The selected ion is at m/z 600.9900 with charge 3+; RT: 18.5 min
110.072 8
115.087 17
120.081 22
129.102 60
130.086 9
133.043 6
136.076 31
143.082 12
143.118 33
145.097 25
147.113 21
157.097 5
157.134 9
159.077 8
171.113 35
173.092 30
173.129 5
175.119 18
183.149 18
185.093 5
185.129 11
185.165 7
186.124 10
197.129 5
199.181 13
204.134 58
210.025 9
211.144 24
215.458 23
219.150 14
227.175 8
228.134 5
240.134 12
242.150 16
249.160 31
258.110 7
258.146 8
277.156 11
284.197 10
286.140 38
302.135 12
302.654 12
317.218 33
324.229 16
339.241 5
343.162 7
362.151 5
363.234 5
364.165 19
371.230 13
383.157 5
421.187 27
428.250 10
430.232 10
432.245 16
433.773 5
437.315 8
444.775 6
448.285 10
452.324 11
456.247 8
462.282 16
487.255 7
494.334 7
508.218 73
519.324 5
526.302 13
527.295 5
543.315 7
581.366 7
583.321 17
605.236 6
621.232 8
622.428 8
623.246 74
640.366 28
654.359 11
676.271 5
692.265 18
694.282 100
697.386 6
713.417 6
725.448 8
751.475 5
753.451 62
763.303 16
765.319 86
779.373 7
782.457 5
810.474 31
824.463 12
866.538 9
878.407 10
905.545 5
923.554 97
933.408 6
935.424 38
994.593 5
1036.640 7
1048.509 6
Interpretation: TAEKPIIIGLAADSGC(cam)GK
Match confidence: secure
PTMs: carbamidomethylation on C16 | Chemical formula: C77H133N21O26S | Calculated mass: 1799.9451 Da | Share of listed intensity explained: 67% | Source protein: Phosphoribulokinase (LOC100837995, I1ICV8) | Protein positions: 54-71 | Precursor neutral mass: 1799.948 Da
Peaks accounted for:
694.282: y7
923.554: b9
765.319: y8
623.246: y6
508.218: y5
753.451: b7
129.102: y1-H2O
204.134: y2
935.424: y10
171.113: IG internal
143.118: IG-CO internal
173.092: b2
640.366: b6
421.187: y4
145.097: a2
211.144: PI internal
147.113: y1
364.165: y3
183.149: PI-CO internal
115.087: AA-CO internal
462.282: b9++
324.229: PII internal
242.150: GLA internal
199.181: II-CO internal
143.082: AA internal
302.135: b3
240.134: EK-H2O internal
185.129: LA internal
452.324: KPII internal
878.407: y9
430.232: b4
284.197: IIG internal
186.124: y2-H2O
866.538: b8
157.134: LA-CO internal
130.086: y1-NH3
258.146: EK internal
227.175: II internal
437.315: PIII internal
1036.640: b10
494.334: PIIIG internal
258.110: AAD internal
605.236: y6-H2O
1048.509: y11
133.043: imm C(cam)
339.241: KPI internal
676.271: y7-H2O
433.773: b8++
905.545: b9-H2O

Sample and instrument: The origin of the sample is Brachypodium distachyon. Co-IP eluates run briefly on 12.5% SDS-PAGE, excised as single band, reduced, alkylated, in-gel trypsin digested; nanoLC on C18 PepMap 25 cm, 30 min gradient; Q Exactive HF-X top-15 DDA with HCD. Sample details: material: leaf; health: healthy; extract: co-immunoprecipitation eluate, in-gel trypsin digest. The peptides come from proteins digested with trypsin. Spectra were acquired by HCD fragmentation.